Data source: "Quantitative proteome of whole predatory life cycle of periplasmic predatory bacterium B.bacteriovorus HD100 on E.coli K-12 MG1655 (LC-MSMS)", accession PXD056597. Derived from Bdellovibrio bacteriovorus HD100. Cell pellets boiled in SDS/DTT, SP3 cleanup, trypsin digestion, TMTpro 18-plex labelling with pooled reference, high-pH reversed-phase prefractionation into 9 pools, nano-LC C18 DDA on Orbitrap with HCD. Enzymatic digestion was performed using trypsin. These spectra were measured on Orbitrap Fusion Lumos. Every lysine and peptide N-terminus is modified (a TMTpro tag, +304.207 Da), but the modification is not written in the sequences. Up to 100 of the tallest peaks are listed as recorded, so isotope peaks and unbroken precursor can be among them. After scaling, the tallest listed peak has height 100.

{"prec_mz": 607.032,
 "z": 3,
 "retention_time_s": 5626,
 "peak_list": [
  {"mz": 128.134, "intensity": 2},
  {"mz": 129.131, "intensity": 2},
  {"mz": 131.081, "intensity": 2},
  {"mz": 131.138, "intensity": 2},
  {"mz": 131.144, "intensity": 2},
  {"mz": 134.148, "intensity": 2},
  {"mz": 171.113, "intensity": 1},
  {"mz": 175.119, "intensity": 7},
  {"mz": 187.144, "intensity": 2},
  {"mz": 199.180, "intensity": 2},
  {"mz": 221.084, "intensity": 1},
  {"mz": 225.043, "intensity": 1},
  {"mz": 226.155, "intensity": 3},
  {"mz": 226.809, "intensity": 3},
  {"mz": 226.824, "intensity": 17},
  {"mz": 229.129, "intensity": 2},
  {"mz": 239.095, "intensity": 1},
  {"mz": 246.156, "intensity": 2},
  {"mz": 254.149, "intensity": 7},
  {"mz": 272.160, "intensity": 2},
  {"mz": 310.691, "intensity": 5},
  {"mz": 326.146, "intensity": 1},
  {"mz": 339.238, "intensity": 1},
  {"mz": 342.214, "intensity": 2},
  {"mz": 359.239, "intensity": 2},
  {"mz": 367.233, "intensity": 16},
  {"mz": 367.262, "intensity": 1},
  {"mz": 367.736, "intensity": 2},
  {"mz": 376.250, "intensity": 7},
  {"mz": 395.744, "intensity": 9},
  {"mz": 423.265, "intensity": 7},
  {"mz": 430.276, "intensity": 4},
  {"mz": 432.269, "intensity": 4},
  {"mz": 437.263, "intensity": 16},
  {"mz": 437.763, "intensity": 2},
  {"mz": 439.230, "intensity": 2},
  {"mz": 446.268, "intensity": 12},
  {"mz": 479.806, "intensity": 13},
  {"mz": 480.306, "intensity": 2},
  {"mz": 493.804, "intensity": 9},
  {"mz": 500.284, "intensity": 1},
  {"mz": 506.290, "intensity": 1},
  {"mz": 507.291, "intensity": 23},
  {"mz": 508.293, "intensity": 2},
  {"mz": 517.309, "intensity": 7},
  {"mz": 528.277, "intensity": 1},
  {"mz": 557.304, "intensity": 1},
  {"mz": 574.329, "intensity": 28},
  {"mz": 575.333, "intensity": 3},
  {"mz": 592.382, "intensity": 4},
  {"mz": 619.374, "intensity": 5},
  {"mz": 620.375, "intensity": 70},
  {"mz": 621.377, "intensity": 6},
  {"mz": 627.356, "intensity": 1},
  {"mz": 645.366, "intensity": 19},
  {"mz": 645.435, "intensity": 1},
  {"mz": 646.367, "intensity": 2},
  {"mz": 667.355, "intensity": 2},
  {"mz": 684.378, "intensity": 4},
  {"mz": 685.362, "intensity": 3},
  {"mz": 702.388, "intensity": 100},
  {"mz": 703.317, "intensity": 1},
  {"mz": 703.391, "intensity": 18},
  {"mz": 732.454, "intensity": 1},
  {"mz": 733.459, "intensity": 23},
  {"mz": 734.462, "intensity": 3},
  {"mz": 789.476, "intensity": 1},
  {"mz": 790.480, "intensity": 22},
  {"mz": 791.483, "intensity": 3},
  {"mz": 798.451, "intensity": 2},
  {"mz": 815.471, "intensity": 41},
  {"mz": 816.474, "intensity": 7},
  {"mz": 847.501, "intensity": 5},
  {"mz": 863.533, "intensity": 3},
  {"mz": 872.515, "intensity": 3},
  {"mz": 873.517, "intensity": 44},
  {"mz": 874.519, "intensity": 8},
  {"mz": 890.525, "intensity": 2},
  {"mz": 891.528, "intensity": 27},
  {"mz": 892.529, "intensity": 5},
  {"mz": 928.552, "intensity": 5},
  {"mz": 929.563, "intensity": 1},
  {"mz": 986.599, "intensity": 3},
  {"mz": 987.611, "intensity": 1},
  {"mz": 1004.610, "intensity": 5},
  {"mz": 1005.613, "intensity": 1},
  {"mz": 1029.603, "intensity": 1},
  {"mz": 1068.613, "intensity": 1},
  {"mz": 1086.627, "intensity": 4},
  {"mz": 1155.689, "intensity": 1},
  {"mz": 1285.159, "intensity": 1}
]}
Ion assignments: 128.134 (reporter ion), 129.131 (reporter ion), 131.138 (reporter ion), 131.144 (reporter ion), 134.148 (reporter ion), 171.113 (int. LG), 175.119 (y1), 229.129 (y2-NH3), 246.156 (y2), 254.149 (int. LGT-H2O), 272.160 (int. LGT), 342.214 (y3-NH3), 359.239 (y3), 376.250 (b1), 430.276 (y4), 500.284 (y5-NH3), 507.291 (b2), 508.293 (b2 M+1), 517.309 (y5), 557.304 (y6-NH3), 574.329 (y6), 575.333 (y6 M+1), 592.382 (a3), 620.375 (b3), 621.377 (b3 M+1), 627.356 (y7-H2O), 645.366 (y7), 646.367 (y7 M+1), 684.378 (y8-H2O), 685.362 (y8-NH3), 702.388 (y8), 703.391 (y8 M+1), 733.459 (b4), 734.462 (b4 M+1), 790.480 (b5), 791.483 (b5 M+1), 798.451 (y9-NH3), 815.471 (y9), 816.474 (y9 M+1), 863.533 (a6), 873.517 (b6-H2O), 874.519 (b6-H2O M+1), 891.528 (b6), 892.529 (b6 M+1), 928.552 (y10), 929.563 (y10 M+1), 986.599 (b7-H2O), 987.611 (b7-H2O M+1), 1004.610 (b7), 1005.613 (b7 M+1), 1029.603 (y11), 1068.613 (y12-H2O), 1086.627 (y12)
Top candidate: AMLLGTLLGAGSALAR (prob. 99%)
Formula: C74[13C]7H144N20[15N]2O22S | Monoisotopic mass: 1818.0722 Da | Taxon: Bdellovibrio bacteriovorus | Observed mass: 1818.074 Da | Stretches of unproven order: none